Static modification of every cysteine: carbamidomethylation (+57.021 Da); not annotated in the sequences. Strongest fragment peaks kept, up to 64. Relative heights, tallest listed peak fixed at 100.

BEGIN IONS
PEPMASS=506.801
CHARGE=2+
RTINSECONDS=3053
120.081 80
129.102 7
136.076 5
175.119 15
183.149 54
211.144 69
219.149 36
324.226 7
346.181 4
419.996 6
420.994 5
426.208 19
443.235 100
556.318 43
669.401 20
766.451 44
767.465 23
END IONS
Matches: {"FVPLLPGNR": "99%"}
Modifications: none | Theoretical neutral mass: 1011.5866 Da | Cleavages seen: 6 of 8 | Stretches of unproven order: F1-V2, G7-N8
Fragment assignments: 120.081 -> Imm-F; 175.119 -> y(1); 183.149 -> int PL-CO; 211.144 -> int PL; 219.149 -> a(2); 324.226 -> int PLL; 346.181 -> y(3); 426.208 -> y(4)-NH3; 443.235 -> y(4); 556.318 -> y(5); 669.401 -> y(6); 766.451 -> y(7)

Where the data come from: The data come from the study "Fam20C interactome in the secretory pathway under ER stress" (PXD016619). Taxonomy: Homo sapiens. Conditions of this sample: strain: HepG2; material: cells; genotype: FLAG-tagged Fam20C overexpression; extract: anti-FLAG immunoprecipitation, in-gel digest. Proteins were subjected to digestion with trypsin. The spectra come from Q Exactive, and fragmentation was by HCD.